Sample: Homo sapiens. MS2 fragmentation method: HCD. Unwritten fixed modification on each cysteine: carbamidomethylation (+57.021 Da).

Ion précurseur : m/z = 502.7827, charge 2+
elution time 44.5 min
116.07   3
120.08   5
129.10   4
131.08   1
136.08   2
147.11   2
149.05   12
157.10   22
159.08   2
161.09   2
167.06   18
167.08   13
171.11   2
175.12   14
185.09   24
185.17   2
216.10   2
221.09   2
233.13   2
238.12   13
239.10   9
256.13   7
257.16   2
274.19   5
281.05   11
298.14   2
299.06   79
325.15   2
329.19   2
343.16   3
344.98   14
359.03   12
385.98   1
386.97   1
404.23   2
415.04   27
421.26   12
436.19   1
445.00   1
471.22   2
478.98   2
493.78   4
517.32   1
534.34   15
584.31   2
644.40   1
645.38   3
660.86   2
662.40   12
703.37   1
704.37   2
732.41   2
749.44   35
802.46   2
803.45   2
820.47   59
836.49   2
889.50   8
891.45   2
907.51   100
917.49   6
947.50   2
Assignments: 175.12 is y1 +R | 274.19 is y2 +V | 421.26 is y3 +F | 534.34 is y4 +L | 662.40 is y5 +Q | 749.44 is y6 +S | 820.47 is y7 +A | 907.51 is y8 +S | 185.09 is b2 +PS | 256.13 is b3 +A | 343.16 is b4 +S | 471.22 is b5 +Q | 584.31 is b6 +L | 257.16 is y2-NH3 | 404.23 is y3-NH3 | 517.32 is y4-NH3 | 645.38 is y5-NH3 | 732.41 is y6-NH3 | 802.46 is y7-H2O | 803.45 is y7-NH3 | 889.50 is y8-H2O | 167.08 is b2-H2O | 238.12 is b3-H2O | 325.15 is b4-H2O | 157.10 is a2 | 493.78 is parent-H2O++ | 131.08 is internal SA-CO | 159.08 is internal SA | 216.10 is internal SQ | 329.19 is internal SQL | 120.08 is immonium F
Leading candidate: PSASQLFVR
ID confidence: 99%
Modified residues: none | Formula: C45H73N13O13 | Theoretical neutral mass: 1003.5451 Da | Precursor error: +5.7 ppm | Order not fixed by the main ion series: none